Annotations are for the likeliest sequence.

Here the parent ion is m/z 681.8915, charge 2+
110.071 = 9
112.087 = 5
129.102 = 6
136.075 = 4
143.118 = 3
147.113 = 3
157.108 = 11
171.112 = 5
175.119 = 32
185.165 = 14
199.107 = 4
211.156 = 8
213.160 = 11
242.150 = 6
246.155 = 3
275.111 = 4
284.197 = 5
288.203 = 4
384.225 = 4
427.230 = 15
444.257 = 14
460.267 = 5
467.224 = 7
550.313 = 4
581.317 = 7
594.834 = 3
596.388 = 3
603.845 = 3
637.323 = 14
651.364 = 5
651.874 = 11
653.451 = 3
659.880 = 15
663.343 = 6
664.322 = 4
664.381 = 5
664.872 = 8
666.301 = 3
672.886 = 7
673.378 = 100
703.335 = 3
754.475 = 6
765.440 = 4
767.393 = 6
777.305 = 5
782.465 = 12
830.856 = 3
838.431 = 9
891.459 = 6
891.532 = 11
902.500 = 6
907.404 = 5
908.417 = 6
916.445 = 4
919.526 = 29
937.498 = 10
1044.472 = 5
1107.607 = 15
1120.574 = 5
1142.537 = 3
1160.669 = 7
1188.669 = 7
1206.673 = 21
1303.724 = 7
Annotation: 175.119 y1 | 246.155 y2 | 444.257 y4 | 581.317 y5 | 767.393 y6 | 838.431 y7 | 937.498 y8 | 1107.607 y10 | 1206.673 y11 | 603.845 y11++ | 596.388 b6 | 782.465 b7 | 919.526 b8 | 460.267 b8++ | 1188.669 b11 | 594.834 b11++ | 157.108 y1-H2O | 427.230 y4-NH3 | 765.440 b7-NH3 | 902.500 b8-NH3 | 550.313 b10-H2O++ | 754.475 a7 | 891.532 a8 | 1160.669 a11 | 672.886 precursor-H2O++ | 673.378 precursor-NH3++ | 143.118 int GI-CO | 171.112 int GI | 185.165 int IV-CO | 199.107 int PT | 213.160 int IV | 284.197 int IVA | 110.071 imm H | 112.087 imm R-NH3
Plausible peptides:
* RVGIVAWHPTAR, almost certain, 99%
Formula: C62H99N21O14; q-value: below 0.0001; From protein: Coronin-1C (Coro1c, Q9WUM4); Species: Mus musculus; Measured neutral mass: 1361.768 Da; Order not shown by the fragments: G3-I4, P9-T10

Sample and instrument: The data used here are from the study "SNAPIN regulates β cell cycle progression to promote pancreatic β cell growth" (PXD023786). The sample analysed here came from Mus musculus. Experimental condition: strain: Min6; material: pancreatic beta cell line cells; treatment: anti-Flag pull-down; extract: Flag immunoprecipitation eluate. Proteolytic enzyme: trypsin. Measured on Orbitrap Fusion Lumos (HCD).